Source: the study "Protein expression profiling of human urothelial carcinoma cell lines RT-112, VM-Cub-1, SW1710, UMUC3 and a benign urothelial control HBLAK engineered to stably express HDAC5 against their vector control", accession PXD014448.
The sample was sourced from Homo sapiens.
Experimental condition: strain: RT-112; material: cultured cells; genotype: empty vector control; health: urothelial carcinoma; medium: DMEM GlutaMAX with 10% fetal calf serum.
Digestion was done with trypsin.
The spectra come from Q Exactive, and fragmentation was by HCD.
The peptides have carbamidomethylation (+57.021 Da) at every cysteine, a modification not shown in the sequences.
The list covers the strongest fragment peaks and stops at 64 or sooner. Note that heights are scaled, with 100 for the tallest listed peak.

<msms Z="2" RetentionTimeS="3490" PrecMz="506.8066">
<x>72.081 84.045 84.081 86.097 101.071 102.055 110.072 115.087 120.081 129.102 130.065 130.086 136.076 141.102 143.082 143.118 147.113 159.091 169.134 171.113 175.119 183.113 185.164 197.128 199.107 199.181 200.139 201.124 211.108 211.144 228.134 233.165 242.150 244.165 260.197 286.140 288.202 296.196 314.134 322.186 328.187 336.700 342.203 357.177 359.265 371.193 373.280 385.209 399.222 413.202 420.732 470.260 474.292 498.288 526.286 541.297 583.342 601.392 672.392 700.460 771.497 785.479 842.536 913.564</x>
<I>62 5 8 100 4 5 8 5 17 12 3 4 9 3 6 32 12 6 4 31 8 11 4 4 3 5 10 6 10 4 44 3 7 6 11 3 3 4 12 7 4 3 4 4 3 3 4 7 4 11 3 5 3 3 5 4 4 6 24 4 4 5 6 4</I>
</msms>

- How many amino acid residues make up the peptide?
  9 residues in total.

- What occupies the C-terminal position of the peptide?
  Lysine [K].

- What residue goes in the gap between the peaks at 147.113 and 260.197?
  The residue mass of leucine or isoleucine (L/I) is 113.084, which matches the gap of 113.084.

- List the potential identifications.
  1. LNIPTDVLK, probability 99%

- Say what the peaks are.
  m/z 72.081: Imm-V
m/z 84.081: Imm-K-NH3
m/z 86.097: Imm-L/I
m/z 129.102: y1-H2O
m/z 130.086: y1-NH3
m/z 147.113: y1
m/z 171.113: int(PT-CO)
m/z 199.107: int(PT)
m/z 200.139: a2
m/z 211.108: b2-NH3
m/z 211.144: int(IP)
m/z 228.134: b2
m/z 260.197: y2
m/z 314.134: int(PTD)
m/z 328.187: y6-NH3^2
m/z 336.700: y6^2
m/z 359.265: y3
m/z 413.202: int(PTDV)
m/z 474.292: y4
m/z 498.288: precursor-NH3^2
m/z 526.286: int(PTDVL)
m/z 672.392: y6
m/z 785.479: y7

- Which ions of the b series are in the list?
  b2.

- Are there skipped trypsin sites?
  The peptide contains none.

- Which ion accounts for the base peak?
  m/z 86.097 corresponds to Imm-L/I, i.e. the immonium ion of leucine or isoleucine.

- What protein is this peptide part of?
  Endoplasmic reticulum aminopeptidase 2 (ERAP2, Q6P179), residues 784 to 792.